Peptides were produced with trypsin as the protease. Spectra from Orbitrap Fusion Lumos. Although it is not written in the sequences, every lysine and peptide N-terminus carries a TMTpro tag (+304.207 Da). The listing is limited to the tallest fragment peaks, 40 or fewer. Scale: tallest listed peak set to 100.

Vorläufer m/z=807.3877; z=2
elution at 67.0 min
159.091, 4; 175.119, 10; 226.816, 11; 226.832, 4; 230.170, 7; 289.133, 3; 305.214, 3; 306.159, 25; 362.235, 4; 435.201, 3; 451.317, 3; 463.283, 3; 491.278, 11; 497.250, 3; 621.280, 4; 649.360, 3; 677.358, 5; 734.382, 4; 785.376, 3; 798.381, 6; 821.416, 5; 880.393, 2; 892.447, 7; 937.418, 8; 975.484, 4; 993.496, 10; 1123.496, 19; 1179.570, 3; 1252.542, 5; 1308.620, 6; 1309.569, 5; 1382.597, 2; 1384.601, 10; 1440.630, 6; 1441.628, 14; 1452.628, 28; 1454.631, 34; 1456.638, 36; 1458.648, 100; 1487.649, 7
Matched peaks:
  175.119 y1+ +R
  306.159 y2+ +M
  435.201 y3+ +E
  621.280 y4+ +W
  880.393 y7+ +SAT
  937.418 y8+ +G
  1123.496 y9+ +W
  1252.542 y10+ +E
  362.235 b1+ +G
  491.278 b2+ +E
  677.358 b3+ +W
  734.382 b4+ +G
  821.416 b5+ +S
  892.447 b6+ +A
  993.496 b7+ +T
  1179.570 b8+ +W
  1308.620 b9+ +E
  289.133 y2-NH3+
  975.484 b7-H2O+
  463.283 a2+
  649.360 a3+
  798.381 precursor-H2O++
  159.091 immonium W
  305.214 intact tag
Best hit: GEWGSATWEMR, confident, 99%
Modified residues: only the fixed ones
Formula: C65[13C]7H105N17[15N]2O21S
Monoisotopic mass: 1612.7629 Da
Bond coverage: 10 of 10
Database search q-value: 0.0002
Neutral mass: 1612.761 Da
Order taken from the database: none